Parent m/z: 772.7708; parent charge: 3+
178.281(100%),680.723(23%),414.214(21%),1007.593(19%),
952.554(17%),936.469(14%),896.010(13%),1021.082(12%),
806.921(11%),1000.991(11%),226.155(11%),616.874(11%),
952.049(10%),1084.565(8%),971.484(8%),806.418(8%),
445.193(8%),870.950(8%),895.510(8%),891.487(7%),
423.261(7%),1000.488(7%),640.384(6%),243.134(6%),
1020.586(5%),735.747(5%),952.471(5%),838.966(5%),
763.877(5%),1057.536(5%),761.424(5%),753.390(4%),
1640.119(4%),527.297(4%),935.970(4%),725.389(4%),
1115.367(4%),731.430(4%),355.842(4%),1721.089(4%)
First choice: IYHLLTDDLPKPNFIIYIK
Confidence: strong
Modifications: none
Theoretical neutral mass: 2315.2929 Da
Precursor mass error: -1.0 ppm
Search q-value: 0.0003
Species: Bacillus subtilis
Order not shown by the fragments: I1-Y2, T6-D8, P10-K11, P12-I16, Y17-K19
Peak identities:
414.214 b3
423.261 y3
445.193 int. LTDD
527.297 b4
616.874 y10(2+)
640.384 b5
680.723 y17(3+)
838.966 y14(2+)
895.510 y15(2+)
896.010 y15(2+) 13C
952.049 y16(2+)
952.554 y16(2+) 13C
971.484 b8
1007.593 y8
1020.586 y17(2+)
1021.082 y17(2+) 13C
1084.565 b9

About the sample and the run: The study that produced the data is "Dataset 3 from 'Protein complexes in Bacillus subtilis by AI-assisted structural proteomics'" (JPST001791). Organism: Bacillus subtilis subsp. subtilis str. 168. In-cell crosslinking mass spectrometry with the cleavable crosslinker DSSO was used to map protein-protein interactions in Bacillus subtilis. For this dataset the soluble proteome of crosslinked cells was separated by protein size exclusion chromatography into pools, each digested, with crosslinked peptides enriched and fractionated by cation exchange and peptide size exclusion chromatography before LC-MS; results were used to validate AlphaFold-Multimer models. The sample: strain: 168; material: cells, soluble proteome; treatment: in-cell crosslinking with DSSO; extract: crosslinked peptides enriched by cation exchange and size exclusion chromatography. The peptides result from digestion with trypsin. Acquisition instrument: Orbitrap Fusion Lumos.